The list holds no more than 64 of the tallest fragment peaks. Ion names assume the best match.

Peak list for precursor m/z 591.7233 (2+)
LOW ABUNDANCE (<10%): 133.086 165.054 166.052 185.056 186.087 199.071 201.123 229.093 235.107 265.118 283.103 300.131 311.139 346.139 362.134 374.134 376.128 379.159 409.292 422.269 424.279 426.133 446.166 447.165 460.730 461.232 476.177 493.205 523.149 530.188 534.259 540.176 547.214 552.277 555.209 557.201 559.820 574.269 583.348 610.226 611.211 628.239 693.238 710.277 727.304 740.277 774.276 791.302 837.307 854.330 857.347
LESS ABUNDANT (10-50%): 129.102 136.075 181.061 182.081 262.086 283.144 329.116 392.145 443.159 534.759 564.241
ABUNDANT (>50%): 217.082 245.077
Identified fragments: 182.081 is y1; 329.116 is y2; 443.159 is y3; 557.201 is y4; 628.239 is y5; 791.302 is y6; 245.077 is b2; 392.145 is b3; 555.209 is b4; 854.330 is b7; 265.118 is y2-CH4SO; 379.159 is y3-CH4SO; 426.133 is y3-NH3; 493.205 is y4-CH4SO; 540.176 is y4-NH3; 564.241 is y5-CH4SO; 611.211 is y5-NH3; 727.304 is y6-CH4SO; 774.276 is y6-NH3; 374.134 is b3-H2O; 837.307 is b7-NH3; 217.082 is a2; 186.087 is internal AN; 229.093 is internal NN; 235.107 is internal YA; 262.086 is internal NM[Oxidation]; 283.144 is internal FY-CO; 300.131 is internal ANN; 311.139 is internal FY; 376.128 is internal NNM[Oxidation]; 447.165 is internal ANNM[Oxidation]; 136.075 is immonium Y
Proposed sequence: DEFYANNM[Oxidation]Y
Confidence: near certain
Calculated mass: 1181.4335 Da | Precursor mass error: -1.3 ppm | Explained intensity: 70% | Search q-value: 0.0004 | Protein: Vacuolar protein sorting-associated protein 45 (VPS45, Q9NRW7)

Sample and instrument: Species sampled: Homo sapiens. Experimental condition: strain: LP-1; material: cell line MHC class I immunopeptides; extract: 50% acetonitrile C18 elution. Prep note: protease digestion skipped. The instrument was Q Exactive, and the fragmentation method was HCD.